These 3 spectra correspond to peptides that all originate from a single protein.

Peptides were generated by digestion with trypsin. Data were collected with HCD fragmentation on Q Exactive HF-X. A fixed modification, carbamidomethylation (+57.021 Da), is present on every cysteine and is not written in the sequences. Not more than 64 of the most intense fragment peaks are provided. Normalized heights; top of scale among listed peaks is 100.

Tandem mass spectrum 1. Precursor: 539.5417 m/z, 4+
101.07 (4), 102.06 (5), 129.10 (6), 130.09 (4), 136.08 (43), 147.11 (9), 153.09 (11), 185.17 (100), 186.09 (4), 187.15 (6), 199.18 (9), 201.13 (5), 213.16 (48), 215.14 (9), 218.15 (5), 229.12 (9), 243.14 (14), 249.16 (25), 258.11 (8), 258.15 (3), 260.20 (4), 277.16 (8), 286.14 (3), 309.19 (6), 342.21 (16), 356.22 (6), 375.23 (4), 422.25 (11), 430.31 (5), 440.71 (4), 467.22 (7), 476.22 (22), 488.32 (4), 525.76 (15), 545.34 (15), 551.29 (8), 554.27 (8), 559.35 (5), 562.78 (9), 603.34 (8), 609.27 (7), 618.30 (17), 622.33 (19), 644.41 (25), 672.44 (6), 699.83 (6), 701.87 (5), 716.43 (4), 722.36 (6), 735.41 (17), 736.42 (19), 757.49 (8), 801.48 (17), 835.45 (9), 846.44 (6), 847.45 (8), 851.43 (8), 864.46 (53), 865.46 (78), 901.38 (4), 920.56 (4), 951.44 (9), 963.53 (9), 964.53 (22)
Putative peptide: THRPEDGSAVGQYLVN(+0.98)GLIK
Estimated probability: 99%
Fragment ions: 101.07 -> imm(Q); 102.06 -> imm(E); 129.10 -> y1-H2O; 130.09 -> y1-NH3; 136.08 -> imm(Y); 147.11 -> y1; 187.15 -> y3++; 258.15 -> int(SAV); 260.20 -> y2; 286.14 -> int(N(+0.98)GL); 430.31 -> y4; 440.71 -> b8++; 467.22 -> b9-H2O++; 476.22 -> b9++; 525.76 -> b10++; 545.34 -> y5; 554.27 -> b11++; 618.30 -> b12++; 644.41 -> y6; 699.83 -> b13++; 757.49 -> y7; 920.56 -> y8; 951.44 -> b9

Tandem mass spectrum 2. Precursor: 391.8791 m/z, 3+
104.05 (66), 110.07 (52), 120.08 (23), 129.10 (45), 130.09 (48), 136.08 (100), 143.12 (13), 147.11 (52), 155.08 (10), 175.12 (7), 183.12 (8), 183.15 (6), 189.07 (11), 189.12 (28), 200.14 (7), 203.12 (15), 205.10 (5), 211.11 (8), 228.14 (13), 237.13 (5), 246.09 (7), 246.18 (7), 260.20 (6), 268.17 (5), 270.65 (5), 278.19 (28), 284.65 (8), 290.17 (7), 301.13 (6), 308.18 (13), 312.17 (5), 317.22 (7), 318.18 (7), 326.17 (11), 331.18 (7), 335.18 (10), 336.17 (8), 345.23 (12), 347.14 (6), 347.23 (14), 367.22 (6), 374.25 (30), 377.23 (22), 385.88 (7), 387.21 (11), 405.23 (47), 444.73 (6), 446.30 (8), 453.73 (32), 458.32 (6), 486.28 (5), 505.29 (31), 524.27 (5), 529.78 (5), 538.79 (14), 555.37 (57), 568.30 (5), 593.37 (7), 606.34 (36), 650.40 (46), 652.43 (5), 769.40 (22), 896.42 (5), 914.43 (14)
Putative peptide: PGIHYTMGGIK
Estimated probability: 99%
Fragment ions: 104.05 -> imm(M); 110.07 -> imm(H); 129.10 -> y1-H2O; 130.09 -> y1-NH3; 136.08 -> imm(Y); 147.11 -> y1; 155.08 -> b2; 189.07 -> int(MG); 203.12 -> b4++; 228.14 -> int(GGI); 246.09 -> int(MGG); 260.20 -> y2; 268.17 -> b3; 284.65 -> b5++; 301.13 -> int(HY); 308.18 -> int(GIH); 317.22 -> y3; 326.17 -> b6-H2O++; 335.18 -> b6++; 347.14 -> int(TMGG); 374.25 -> y4; 377.23 -> a4; 385.88 -> precursor-H2O+++; 405.23 -> b4; 444.73 -> y8-H2O++; 453.73 -> y8++; 505.29 -> y5; 529.78 -> y10-H2O++; 538.79 -> y10++; 568.30 -> b5; 606.34 -> y6; 769.40 -> y7; 896.42 -> b9-H2O; 914.43 -> b9

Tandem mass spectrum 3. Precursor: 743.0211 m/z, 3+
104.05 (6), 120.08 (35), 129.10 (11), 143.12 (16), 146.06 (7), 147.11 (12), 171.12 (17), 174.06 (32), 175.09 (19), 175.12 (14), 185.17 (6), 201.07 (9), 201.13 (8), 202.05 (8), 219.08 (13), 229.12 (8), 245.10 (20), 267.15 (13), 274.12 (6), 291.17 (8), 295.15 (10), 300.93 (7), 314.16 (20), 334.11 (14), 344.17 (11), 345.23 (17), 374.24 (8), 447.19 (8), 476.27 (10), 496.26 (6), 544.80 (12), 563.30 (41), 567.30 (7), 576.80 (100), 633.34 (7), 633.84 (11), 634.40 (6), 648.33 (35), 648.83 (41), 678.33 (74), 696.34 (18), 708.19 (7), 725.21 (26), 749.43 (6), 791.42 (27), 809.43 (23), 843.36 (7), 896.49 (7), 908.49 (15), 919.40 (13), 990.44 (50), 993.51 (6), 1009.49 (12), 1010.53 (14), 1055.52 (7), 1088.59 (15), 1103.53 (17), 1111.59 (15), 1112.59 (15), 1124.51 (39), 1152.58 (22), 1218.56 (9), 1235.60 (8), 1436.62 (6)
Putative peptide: FFVDHSADAIDW(+31.99)LDSMGIR
Estimated probability: 90%
Fragment ions: 104.05 -> imm(M); 120.08 -> imm(F); 175.12 -> y1; 267.15 -> a2; 295.15 -> b2; 345.23 -> y3; 447.19 -> int(IDW(+31.99)); 476.27 -> y4; 563.30 -> y5; 678.33 -> y6; 791.42 -> y7; 919.40 -> b8; 990.44 -> b9; 1009.49 -> y8; 1103.53 -> b10; 1124.51 -> y9; 1218.56 -> b11; 1436.62 -> b12

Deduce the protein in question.
Flavocytochrome c (RAK27_07835, A0AAW9K2B2, Carnobacterium maltaromaticum).

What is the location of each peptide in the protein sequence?
FFVDHSADAIDWLDSMGIR (149-167), THRPEDGSAVGQYLVNGLIK (182-201), PGIHYTMGGIK (439-449).

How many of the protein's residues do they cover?
Sequence coverage: 50/510 residues, 10%.